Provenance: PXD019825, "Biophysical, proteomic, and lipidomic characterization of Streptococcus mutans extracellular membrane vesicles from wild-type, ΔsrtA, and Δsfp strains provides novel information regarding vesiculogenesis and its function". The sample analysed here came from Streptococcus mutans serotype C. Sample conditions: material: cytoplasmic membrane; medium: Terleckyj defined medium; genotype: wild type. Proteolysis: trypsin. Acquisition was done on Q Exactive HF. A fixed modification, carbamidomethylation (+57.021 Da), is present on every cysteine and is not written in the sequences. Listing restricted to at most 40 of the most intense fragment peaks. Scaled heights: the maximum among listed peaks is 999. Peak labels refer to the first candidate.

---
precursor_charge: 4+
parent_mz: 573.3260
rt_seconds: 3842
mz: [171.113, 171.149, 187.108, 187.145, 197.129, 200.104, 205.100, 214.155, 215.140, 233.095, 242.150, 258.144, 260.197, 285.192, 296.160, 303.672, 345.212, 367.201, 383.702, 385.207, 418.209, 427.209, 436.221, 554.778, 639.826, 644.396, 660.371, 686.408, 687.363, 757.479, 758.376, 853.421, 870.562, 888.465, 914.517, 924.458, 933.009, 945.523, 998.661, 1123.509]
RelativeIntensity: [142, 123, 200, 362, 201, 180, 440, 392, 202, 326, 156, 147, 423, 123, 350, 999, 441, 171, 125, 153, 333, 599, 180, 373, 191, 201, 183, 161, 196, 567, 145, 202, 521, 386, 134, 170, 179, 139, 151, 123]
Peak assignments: 187.145 -> y3^2; 200.104 -> b3; 242.150 -> internal-AGI; 260.197 -> y2; 385.207 -> internal-IAEA; 644.396 -> y6; 757.479 -> y7; 870.562 -> y8; 933.009 -> y16^2; 998.661 -> y9
Peptide: AAGIINDNRETHKLIAEALLK, probable, 90%
Molecular formula: C100H172N30O31
Calculated monoisotopic mass: 2289.2805 Da
Precursor mass error: -2.4 ppm
Share of listed intensity explained: 27%
Bond coverage: 8 of 20
Species: Streptococcus mutans
Stretches of unproven order: A1-G3, N6-H12, A16-A18, L20-K21